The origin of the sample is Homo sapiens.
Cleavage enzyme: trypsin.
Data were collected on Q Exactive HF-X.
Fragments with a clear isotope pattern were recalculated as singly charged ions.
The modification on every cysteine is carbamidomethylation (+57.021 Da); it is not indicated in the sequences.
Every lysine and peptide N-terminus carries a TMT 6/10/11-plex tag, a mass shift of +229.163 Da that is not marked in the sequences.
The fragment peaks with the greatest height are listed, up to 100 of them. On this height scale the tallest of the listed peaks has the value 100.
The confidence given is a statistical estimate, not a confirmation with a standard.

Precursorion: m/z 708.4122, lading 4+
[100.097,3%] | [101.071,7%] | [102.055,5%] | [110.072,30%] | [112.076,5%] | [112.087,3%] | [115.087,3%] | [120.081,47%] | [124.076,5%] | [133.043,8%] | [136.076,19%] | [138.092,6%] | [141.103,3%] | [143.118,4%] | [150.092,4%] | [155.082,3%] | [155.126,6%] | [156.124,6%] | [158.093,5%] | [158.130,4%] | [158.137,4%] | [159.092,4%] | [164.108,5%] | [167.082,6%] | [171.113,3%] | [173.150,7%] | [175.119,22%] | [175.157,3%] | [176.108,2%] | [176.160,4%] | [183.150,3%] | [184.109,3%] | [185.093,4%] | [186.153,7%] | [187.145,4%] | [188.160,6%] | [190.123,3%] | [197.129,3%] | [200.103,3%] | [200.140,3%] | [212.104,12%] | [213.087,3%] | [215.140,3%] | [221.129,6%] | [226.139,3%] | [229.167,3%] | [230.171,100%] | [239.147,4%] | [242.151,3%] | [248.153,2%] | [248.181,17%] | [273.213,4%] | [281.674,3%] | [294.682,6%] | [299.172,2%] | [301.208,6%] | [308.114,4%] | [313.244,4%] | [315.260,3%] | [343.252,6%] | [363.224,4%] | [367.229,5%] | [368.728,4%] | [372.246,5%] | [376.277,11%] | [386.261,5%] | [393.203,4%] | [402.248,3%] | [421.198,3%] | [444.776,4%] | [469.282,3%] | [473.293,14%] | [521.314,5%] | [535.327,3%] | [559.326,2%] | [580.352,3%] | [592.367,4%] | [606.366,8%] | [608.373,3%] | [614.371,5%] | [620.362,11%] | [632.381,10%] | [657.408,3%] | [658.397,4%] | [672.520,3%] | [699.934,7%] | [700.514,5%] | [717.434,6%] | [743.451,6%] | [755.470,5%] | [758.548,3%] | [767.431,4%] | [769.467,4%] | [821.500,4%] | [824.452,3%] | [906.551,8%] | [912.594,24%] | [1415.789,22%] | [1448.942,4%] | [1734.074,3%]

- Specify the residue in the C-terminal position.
  Arginine (R)

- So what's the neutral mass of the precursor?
  The value is 2829.620 Da, the product of (m/z − 1.00728) and 4.

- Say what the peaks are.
  y1+ at 175.12, y4+ at 758.55, y8+ at 1448.94, y11+ at 1734.07, b1+ at 301.21, b2+ at 372.25, b3+ at 473.29, b4+ at 620.36, b5+ at 767.43, b6+ at 824.45, y1-NH3+ at 158.09, a1+ at 273.21, a4+ at 592.37, imm(E) at 102.06, imm(R-NH3) at 112.09, imm(F) at 120.08, imm(C(cam)) at 133.04, intact tag at 230.17

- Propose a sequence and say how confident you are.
  1. AATFFGCIGIDKFGEILKR, almost certain